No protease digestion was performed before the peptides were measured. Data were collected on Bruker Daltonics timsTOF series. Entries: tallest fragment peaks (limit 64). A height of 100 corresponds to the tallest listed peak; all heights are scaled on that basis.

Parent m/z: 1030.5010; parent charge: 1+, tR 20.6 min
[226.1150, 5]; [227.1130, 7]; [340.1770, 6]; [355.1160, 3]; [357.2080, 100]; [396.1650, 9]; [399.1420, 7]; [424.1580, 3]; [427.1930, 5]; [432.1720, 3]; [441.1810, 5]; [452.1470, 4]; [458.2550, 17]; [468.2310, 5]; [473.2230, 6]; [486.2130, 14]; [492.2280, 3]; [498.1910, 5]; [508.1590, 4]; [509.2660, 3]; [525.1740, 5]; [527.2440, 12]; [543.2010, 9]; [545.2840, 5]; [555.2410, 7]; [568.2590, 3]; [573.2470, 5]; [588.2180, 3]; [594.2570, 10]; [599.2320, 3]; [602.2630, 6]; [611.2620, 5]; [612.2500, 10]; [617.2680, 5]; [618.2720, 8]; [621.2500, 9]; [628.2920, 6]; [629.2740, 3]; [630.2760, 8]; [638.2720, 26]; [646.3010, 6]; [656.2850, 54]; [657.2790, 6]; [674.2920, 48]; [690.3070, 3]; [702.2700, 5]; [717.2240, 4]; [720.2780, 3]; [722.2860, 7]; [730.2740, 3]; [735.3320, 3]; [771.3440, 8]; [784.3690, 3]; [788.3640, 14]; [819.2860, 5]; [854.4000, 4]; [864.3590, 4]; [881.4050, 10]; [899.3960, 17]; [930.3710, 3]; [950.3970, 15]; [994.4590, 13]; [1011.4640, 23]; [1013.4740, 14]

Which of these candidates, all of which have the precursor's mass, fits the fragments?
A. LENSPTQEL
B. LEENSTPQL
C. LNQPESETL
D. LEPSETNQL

Option B: LEENSTPQL.

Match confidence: 99%
Annotation:
226.1150 → int PQ
357.2080 → y3
432.1720 → int ENST
458.2550 → y4
486.2130 → b4
545.2840 → y5
555.2410 → b5-H2O
573.2470 → b5
646.3010 → a6
656.2850 → b6-H2O
657.2790 → b6-H2O 13C
674.2920 → b6
771.3440 → b7
788.3640 → y7
899.3960 → b8
1013.4740 → p-NH3